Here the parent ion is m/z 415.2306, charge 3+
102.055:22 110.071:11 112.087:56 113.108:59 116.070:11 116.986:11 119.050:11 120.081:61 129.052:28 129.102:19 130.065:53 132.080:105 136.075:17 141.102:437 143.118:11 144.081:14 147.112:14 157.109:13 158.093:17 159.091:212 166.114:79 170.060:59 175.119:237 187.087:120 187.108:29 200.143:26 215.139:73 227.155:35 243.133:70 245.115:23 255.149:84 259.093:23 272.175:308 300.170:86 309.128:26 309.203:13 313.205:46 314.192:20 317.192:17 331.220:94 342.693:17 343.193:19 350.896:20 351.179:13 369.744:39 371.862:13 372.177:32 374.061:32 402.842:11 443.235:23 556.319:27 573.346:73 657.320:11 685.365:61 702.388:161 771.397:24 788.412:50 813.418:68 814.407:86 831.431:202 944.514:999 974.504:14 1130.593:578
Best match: LWIEELERR (0.99)
Modifications: none
Molecular formula: C56H90N16O16
Matched intensity: 70%
Bonds covered: 7 of 8
Residues the ladder does not order: L6-E7
Peak identities: 102.055 (Imm-E), 112.087 (Imm-R-NH3), 157.109 (y1-H2O), 158.093 (y1-NH3), 159.091 (Imm-W), 166.114 (y2 2+), 175.119 (y1), 215.139 (internal-IE-CO), 243.133 (internal-IE), 259.093 (internal-EE), 272.175 (a2), 300.170 (b2), 314.192 (y2-NH3), 331.220 (y2), 342.693 (y5-H2O 2+), 372.177 (internal-IEE), 443.235 (y3-NH3), 556.319 (y4-NH3), 573.346 (y4), 685.365 (y5-NH3), 702.388 (y5), 813.418 (y6-H2O), 814.407 (y6-NH3), 831.431 (y6), 944.514 (y7), 1130.593 (y8)

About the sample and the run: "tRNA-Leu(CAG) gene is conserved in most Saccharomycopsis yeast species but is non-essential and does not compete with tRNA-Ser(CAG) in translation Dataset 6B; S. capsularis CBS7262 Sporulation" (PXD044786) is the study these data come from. This one is from Saccharomycopsis capsularis. The sample: strain: CBS7262; material: cells; treatment: sporulation conditions; medium: YM agar; time: 24 days at 25°C. Digest: trypsin. Instrument for these spectra: Q Exactive. The peak lists were processed by MaxQuant, which moves fragments of known charge to their 1+ m/z.